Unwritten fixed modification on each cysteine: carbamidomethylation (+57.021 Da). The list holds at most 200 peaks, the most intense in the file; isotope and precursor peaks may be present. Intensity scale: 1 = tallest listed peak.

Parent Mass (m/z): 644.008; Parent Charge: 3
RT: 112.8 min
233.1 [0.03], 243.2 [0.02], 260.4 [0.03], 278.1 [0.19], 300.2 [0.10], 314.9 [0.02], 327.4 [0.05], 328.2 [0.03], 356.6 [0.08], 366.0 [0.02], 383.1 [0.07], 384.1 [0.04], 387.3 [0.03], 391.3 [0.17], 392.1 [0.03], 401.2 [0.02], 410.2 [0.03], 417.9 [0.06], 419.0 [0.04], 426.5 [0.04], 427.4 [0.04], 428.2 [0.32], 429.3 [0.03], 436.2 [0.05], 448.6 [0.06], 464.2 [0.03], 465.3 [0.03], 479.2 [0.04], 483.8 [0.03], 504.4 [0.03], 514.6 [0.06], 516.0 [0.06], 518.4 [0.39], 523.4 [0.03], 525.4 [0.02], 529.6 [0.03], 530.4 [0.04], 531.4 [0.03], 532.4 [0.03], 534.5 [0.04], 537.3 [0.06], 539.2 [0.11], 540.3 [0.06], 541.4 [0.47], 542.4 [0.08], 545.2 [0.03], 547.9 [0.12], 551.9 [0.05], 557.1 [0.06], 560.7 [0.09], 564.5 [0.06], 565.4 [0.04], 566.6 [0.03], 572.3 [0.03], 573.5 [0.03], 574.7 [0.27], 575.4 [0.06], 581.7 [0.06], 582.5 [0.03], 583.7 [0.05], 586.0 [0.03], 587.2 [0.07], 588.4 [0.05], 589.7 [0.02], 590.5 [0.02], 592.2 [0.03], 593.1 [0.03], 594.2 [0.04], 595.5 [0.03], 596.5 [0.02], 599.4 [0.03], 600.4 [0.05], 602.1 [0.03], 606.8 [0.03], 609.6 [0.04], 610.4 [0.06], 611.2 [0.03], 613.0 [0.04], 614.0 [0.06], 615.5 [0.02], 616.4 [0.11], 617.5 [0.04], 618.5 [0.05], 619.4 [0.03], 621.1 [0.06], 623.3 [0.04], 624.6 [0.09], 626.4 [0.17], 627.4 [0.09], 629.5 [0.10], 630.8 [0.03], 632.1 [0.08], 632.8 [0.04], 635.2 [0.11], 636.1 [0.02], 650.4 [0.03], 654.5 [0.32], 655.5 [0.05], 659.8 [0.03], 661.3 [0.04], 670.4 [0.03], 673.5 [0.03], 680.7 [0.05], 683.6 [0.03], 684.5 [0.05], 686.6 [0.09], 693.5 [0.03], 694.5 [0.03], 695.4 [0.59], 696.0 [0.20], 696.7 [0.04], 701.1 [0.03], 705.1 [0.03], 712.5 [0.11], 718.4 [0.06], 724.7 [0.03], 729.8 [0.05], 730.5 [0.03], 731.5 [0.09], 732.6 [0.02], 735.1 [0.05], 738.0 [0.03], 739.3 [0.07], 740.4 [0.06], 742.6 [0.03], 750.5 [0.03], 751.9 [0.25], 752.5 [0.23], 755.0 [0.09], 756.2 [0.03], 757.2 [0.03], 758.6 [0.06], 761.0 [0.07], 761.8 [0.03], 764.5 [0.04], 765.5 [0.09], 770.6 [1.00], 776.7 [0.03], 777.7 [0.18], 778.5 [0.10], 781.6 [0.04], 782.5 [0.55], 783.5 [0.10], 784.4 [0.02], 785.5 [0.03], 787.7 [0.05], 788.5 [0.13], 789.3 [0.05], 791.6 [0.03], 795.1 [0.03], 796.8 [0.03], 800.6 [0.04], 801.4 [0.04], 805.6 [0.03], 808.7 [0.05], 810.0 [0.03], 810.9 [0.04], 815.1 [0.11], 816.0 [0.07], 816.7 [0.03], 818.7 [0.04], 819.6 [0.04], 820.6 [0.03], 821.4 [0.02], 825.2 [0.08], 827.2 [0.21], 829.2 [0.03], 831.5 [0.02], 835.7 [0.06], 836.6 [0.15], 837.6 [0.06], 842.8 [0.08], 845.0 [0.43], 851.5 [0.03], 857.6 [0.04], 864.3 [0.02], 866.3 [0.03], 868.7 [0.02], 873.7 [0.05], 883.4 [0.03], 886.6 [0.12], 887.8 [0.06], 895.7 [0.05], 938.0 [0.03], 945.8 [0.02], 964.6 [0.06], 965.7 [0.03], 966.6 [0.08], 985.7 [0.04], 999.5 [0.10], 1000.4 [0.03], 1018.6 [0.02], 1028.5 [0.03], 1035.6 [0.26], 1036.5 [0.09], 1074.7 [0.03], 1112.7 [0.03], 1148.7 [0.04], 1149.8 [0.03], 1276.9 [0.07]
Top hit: YNIPQGYQAIQLLQDR[Label:13C(6)15N(4)] (very strong)
Modified residues: a heavy SILAC label on R16 | Calculated monoisotopic mass: 1928.9984 Da | Share of listed intensity explained: 42% | Bond coverage: 12 of 15 | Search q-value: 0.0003 | Species: Staphylococcus aureus | Order not shown by the fragments: Y1-N2, P4-Q5, D15-R16
Marked peaks: 278.1 is b(2) | 300.2 is y(2) | 391.3 is b(3) | 392.1 is b(3) iso1 | 428.2 is y(3) | 429.3 is y(3) iso1 | 518.4 is b(9)^2+ | 541.4 is y(4) | 542.4 is y(4) iso1 | 547.9 is y(9)^2+ | 616.4 is b(5) | 617.5 is b(5) iso1 | 629.5 is y(10)^2+ | 654.5 is y(5) | 655.5 is y(5) iso1 | 686.6 is b(12)-H2O^2+ | 695.4 is b(12)^2+ | 751.9 is b(13)^2+ | 765.5 is y(6)-NH3 | 770.6 is y(13)^2+ | 782.5 is y(6) | 783.5 is y(6) iso1 | 827.2 is y(14)^2+ | 836.6 is b(7) | 837.6 is b(7) iso1 | 895.7 is y(7) | 964.6 is b(8) | 965.7 is b(8) iso1 | 966.6 is y(8) | 1035.6 is b(9) | 1036.5 is b(9) iso1 | 1148.7 is b(10) | 1149.8 is b(10) iso1

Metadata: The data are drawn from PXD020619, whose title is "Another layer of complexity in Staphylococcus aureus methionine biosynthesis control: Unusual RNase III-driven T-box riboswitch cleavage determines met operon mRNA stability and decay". The sample material stems from Staphylococcus aureus subsp. aureus str. Newman. Cleaved with trypsin. Peptides were fragmented with CID. Expect fragment mass errors of up to 0.5 m/z.